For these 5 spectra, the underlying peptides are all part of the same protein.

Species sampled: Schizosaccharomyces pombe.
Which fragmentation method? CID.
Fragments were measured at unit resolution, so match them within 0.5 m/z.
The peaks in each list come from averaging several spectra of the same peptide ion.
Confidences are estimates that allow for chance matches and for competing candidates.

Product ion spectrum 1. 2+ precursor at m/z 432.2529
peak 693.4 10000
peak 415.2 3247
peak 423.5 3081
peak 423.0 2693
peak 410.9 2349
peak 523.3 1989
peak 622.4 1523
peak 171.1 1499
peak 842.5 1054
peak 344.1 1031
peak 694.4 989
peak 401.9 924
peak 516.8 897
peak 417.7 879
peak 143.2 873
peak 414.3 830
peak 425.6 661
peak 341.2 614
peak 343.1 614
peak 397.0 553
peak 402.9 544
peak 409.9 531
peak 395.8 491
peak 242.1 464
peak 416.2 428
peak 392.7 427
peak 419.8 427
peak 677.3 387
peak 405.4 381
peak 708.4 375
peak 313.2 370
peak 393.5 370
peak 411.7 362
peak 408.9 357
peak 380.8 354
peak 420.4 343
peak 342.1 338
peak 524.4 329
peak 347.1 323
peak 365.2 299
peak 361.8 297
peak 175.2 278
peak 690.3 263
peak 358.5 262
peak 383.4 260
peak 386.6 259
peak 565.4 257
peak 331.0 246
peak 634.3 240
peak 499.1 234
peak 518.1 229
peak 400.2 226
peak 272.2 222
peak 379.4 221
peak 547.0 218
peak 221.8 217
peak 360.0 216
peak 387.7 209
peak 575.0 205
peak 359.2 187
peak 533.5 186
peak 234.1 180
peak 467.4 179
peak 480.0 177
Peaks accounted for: 365.2 y3 +FAK, 523.3 y5 +SA, 622.4 y6 +V, 693.4 y7 +A, 171.1 b2 +AV, 242.1 b3 +A, 341.2 b4 +V, 143.2 a2, 313.2 a4, 423.5 p-H2O++, 524.4 y5 isotope, 694.4 y7 isotope
Shortlist:
1. AVAVSAFAK: almost certain

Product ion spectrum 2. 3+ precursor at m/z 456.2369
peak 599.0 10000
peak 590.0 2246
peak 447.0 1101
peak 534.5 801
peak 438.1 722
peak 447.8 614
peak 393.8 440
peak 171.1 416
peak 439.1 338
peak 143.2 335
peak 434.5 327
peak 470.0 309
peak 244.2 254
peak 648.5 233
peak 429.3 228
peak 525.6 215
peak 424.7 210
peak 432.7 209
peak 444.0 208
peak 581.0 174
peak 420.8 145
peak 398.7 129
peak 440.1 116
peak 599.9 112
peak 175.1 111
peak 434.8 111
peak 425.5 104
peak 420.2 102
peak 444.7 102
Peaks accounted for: 434.5 y8++, 534.5 y10++ +EA, 599.0 y11++ +E, 648.5 y12++ +V, 432.7 y12+++, 171.1 b2 +AV, 590.0 y11-H2O++, 143.2 a2
Shortlist:
1. AVEEAATHEPGKK: almost certain

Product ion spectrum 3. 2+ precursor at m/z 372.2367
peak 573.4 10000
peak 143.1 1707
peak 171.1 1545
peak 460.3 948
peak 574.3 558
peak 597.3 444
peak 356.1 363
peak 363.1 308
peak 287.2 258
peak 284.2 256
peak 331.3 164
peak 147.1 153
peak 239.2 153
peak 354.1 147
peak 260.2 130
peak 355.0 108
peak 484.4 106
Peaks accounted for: 147.1 y1 +K, 260.2 y2 +L, 331.3 y3 +A, 460.3 y4 +E, 573.4 y5 +L, 287.2 y5++, 171.1 b2 +GI, 284.2 b3 +L, 597.3 b6 +EAL, 143.1 a2, 363.1 p-H2O++, 574.3 y5 isotope
Shortlist:
1. GILEALK: almost certain

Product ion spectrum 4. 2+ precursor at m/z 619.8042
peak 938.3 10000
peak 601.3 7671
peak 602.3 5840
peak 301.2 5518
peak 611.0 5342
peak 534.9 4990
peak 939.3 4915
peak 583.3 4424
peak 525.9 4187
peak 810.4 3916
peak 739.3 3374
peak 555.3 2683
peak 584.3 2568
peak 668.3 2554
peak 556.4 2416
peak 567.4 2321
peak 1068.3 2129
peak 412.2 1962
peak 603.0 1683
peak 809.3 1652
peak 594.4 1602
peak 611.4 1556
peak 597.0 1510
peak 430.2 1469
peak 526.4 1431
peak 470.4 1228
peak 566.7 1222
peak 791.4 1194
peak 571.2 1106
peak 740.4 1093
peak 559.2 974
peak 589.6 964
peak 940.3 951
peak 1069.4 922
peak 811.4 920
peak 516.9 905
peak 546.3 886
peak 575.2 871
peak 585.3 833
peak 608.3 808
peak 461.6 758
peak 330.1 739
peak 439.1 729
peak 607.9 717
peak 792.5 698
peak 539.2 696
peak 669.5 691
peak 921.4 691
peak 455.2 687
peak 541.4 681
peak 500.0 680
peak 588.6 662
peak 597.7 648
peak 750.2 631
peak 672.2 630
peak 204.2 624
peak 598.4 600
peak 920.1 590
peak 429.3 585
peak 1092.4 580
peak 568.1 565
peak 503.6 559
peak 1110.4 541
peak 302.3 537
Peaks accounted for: 204.2 y2 +GK, 301.2 y3 +P, 430.2 y4 +E, 567.4 y5 +H, 668.3 y6 +T, 739.3 y7 +A, 810.4 y8 +A, 470.4 y9++ +E, 1068.3 y10 +E, 534.9 y10++, 429.3 b4, 500.0 b5 +A, 571.2 b6 +A, 672.2 b7 +T, 809.3 b8 +H, 938.3 b9 +E, 1092.4 b11 +PG, 921.4 y9-H2O, 791.4 b8-H2O, 611.0 p-H2O++, 740.4 y7 isotope, 811.4 y8 isotope, 1069.4 y10 isotope
Shortlist:
1. AVEEAATHEPGK: almost certain

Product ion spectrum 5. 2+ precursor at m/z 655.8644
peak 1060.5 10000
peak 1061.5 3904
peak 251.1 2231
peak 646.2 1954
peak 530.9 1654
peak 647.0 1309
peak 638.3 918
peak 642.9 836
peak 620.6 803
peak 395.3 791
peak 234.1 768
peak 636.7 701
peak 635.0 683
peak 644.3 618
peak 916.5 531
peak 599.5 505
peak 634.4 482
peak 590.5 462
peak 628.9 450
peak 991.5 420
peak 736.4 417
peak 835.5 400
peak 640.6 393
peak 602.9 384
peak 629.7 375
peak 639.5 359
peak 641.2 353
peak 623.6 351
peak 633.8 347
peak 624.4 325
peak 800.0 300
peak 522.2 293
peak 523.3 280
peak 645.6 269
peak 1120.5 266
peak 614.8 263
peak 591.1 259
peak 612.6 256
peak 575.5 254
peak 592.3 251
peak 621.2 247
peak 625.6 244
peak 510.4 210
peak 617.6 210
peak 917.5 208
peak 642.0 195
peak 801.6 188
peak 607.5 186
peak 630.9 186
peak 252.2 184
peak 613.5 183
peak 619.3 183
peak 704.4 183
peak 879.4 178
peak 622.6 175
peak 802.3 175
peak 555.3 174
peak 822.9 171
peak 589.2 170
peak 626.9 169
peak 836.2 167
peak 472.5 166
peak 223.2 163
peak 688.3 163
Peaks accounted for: 395.3 y3 +GYR, 736.4 y6 +IID, 835.5 y7 +V, 1060.5 y9 +PQ, 530.9 y9++, 599.5 y10++ +H, 251.1 b2 +IH, 916.5 b8, 917.5 b8 isotope, 1061.5 y9 isotope
Shortlist:
1. IHPQVIIDGYR: almost certain

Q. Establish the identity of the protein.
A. Probable T-complex protein 1 subunit beta (cct2, Q10147).

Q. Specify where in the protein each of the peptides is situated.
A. IHPQVIIDGYR (117-127), AVEEAATHEPGK (416-427), AVEEAATHEPGKK (416-428), AVAVSAFAK (429-437), GILEALK (488-494).

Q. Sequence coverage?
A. 40 out of 527 residues (8%).